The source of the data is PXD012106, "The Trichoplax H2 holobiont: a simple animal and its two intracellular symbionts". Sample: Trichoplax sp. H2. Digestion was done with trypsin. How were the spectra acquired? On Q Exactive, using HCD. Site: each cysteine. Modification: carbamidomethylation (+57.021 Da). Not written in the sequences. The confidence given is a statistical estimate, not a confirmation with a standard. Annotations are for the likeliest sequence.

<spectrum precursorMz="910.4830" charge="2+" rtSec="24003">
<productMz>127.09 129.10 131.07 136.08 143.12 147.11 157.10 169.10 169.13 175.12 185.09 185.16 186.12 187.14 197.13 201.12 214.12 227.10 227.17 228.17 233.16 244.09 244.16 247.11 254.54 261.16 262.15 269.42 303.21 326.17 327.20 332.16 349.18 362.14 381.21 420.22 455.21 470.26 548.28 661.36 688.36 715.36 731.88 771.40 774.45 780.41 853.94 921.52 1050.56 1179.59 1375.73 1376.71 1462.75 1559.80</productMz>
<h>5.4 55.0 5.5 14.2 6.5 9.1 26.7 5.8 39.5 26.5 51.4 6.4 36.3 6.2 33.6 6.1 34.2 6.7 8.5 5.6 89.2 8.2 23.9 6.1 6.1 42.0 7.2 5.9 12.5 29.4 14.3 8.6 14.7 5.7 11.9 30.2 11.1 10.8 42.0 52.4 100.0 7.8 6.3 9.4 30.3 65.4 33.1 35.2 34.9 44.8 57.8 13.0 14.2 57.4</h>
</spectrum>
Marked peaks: internal PS-CO 157.10; internal PV-CO 169.13; y1 175.12; internal PS 185.09; internal PV 197.13; internal LL 227.17; a2 233.16; b2 261.16; y2 262.15; internal PVE 326.17; y3-NH3 332.16; y3 349.18; internal PSPV 381.21; y4 420.22; internal PVEE 455.21; y5 548.28; y6 661.36; y12 2+ 688.36; internal PVEEFL 715.36; y13 2+ 731.88; y14-H2O 2+ 771.40; y7 774.45; y14 2+ 780.41; y15 2+ 853.94; y8 921.52; y9 1050.56; y10 1179.59; y12 1375.73; y13 1462.75; y14 1559.80
Putative peptide: IFPSPVEEFLLQASSR
P(correct): 99%
Runners-up: n/a
Mods: none | Theoretical neutral mass: 1818.9516 Da | Intensity explained: 77% | Backbone bonds with an ion: 14 of 15 | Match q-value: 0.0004 | From protein: FERM domain-containing protein (TRIADDRAFT_29123, B3S533) | Residues: 62-77 | Observed mass: 1818.951 Da | Residues whose order the peaks leave open: P5-V6